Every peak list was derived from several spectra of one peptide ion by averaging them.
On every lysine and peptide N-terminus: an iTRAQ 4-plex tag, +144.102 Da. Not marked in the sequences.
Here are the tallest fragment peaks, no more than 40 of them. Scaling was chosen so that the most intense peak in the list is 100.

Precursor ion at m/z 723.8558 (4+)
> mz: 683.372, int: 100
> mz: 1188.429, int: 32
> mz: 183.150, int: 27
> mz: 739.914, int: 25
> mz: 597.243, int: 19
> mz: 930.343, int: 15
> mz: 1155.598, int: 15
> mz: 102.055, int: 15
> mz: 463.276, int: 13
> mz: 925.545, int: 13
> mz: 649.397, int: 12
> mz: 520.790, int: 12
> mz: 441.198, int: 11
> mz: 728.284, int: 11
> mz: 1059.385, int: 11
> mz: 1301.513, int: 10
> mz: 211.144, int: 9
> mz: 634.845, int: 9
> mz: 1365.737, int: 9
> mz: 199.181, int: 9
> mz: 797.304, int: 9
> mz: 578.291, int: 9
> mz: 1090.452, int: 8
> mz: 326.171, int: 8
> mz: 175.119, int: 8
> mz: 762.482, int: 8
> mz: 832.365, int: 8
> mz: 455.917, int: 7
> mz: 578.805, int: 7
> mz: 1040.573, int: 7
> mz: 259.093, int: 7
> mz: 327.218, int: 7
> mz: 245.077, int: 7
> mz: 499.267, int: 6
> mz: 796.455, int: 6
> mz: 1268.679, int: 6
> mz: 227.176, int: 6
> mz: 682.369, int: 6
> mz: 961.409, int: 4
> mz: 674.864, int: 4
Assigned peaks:
- y1 +R, 175.119
- y4 +AMK, 649.397
- y5 +L, 762.482
- y6 +Y, 925.545
- y6^2, 463.276
- y7 +D, 1040.573
- y7^2, 520.790
- y8 +D, 1155.598
- y9 +I, 1268.679
- y9^2, 634.845
- y10 +P, 1365.737
- y10^2, 683.372
- y10^3, 455.917
- y11^2 +L, 739.914
- y12^2 +L, 796.455
- b4, 597.243
- b5 +M, 728.284
- b7 +SD, 930.343
- b8 +E, 1059.385
- b9 +E, 1188.429
- b10 +L, 1301.513
- y10-17^2, 674.864
- b2-98, 327.218
- b4-98, 499.267
- b6-18, 797.304
- b7-98, 832.365
- b8-98, 961.409
- b9-98, 1090.452
- internal LP-28, 183.150
- internal LL-28, 199.181
- internal LP, 211.144
- internal LL, 227.176
- internal DE, 245.077
- internal EE, 259.093
- internal PID, 326.171
- internal PIDD, 441.198
- imm E, 102.055
Peptide call: S(ph)LGDMSDEELLLPIDDYLAMKR
Confidence: high
PTMs: phosphorylation on S1
Elemental formula: C117[13C]6H203N28[15N]2O43PS2
Matched intensity: 96%
Species: Mus musculus
Residues whose order the peaks leave open: S1-D4, S6-D7, A19-K21

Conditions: Sample organism: Mus musculus. Dissociation method: HCD.